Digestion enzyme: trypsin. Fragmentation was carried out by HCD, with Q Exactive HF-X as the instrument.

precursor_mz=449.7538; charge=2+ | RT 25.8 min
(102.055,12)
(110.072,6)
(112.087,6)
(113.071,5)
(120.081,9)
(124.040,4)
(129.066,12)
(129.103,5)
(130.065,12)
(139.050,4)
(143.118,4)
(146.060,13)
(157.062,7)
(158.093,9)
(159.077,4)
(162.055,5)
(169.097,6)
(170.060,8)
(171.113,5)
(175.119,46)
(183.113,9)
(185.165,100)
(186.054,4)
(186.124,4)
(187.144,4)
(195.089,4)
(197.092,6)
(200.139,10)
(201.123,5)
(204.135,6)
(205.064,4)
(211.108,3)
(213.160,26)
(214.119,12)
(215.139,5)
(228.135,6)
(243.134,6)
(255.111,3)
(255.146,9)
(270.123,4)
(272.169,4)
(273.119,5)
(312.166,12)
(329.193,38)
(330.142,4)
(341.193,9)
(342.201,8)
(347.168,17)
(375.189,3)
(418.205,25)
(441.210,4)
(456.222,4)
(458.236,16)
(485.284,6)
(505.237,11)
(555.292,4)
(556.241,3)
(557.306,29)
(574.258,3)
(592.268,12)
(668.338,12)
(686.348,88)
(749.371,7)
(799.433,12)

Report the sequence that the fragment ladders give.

Taking the precursor at m/z 449.7538 with its charge of 2+, we get a neutral mass of 897.493 Da.

Reading from the C-terminal end, the y series starts at water plus a proton (19.018):
y1 175.119: +156.101 = R
y2 272.169: +97.050 = P
y3 329.193: +57.024 = G
y4 458.236: +129.043 = E
y5 557.306: +99.070 = V
y6 686.348: +129.042 = E
y7 799.433: +113.085 = L/I
Spacing between the final y ion and MH+: 99.07 = V

Stepping through the b ions from the N-terminus, beginning from a proton (1.007):
b2 213.160: +212.153 = a gap consistent with L/I + V
b3 342.201: +129.041 = E

Peptide matched to the spectrum: VIEVEGPR, computed mass 897.492 Da. The ladders do not distinguish L from I.

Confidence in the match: near certain, 99%
Ions assigned: 102.055 imm(E); 112.087 imm(R-NH3); 158.093 y1-NH3; 175.119 y1; 185.165 a2; 213.160 b2; 215.139 int IE-CO; 243.134 int IE; 255.146 y2-NH3; 272.169 y2; 312.166 y3-NH3; 329.193 y3; 342.201 b3; 441.210 y4-NH3; 458.236 y4; 557.306 y5; 668.338 y6-H2O; 686.348 y6; 799.433 y7